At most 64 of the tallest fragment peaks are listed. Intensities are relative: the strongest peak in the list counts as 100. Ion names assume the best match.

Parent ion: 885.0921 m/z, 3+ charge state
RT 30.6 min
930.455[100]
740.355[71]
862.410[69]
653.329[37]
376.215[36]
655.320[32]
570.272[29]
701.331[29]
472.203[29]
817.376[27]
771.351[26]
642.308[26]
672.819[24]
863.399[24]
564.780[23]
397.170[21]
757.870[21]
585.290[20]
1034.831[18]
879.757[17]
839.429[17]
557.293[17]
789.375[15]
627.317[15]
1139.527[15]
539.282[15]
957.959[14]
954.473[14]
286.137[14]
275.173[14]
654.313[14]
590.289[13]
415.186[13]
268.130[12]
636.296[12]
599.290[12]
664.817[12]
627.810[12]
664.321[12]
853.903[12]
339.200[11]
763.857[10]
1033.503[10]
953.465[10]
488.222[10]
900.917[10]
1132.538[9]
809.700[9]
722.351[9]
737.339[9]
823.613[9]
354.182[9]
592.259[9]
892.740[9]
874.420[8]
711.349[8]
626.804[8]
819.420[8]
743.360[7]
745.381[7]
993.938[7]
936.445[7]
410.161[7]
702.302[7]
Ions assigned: 275.173: y2 +QK; 376.215: y3 +T; 539.282: y4 +Y; 653.329: y5 +N; 740.355: y6 +S; 839.429: y7 +V; 953.465: y8 +N; 1139.527: y10 +GE; 570.272: y10 2+; 626.804: y11 2+ +I; 655.320: y12 2+ +G; 862.410: y16 2+; 339.200: b3 +PLQ; 654.313: b6 +EGE; 817.376: b7 +Y; 930.455: b8 +I; 722.351: y6-H2O; 936.445: y8-NH3; 853.903: y16-NH3 2+; 636.296: b6-H2O; 789.375: a7; 268.130: int(PTS-H2O); 286.137: int(PTS); 472.203: int(PTSEG); 585.290: int(PTSEGI)
Call: PLQEGEYIPTSEGIGENVSNYTQK
Confidence in the match: 99%
Modified residues: none
Molecular formula: C115H177N29O43
Calculated mass: 2652.2555 Da
Intensity explained: 55%
Source protein: Seed biotin-containing protein SBP65 (LOC101504303, A0A1S2XET4)
Location: 444-467
Stretches of unproven order: P1-Q3, E4-E6, P9-E12, G15-E16, Q23-K24

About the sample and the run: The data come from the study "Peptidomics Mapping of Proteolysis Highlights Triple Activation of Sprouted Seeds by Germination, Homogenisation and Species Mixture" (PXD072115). The study examines how germination, homogenisation of sprouts and co-incubation of homogenates from different species enhance proteolysis of seed proteins. Peptides released from chickpea, lentil, mung bean and broccoli were profiled in soaked seeds, sprouted seeds, and homogenised sprouts incubated alone or mixed with other species. The mass spectrometer used for acquisition was timsTOF Pro.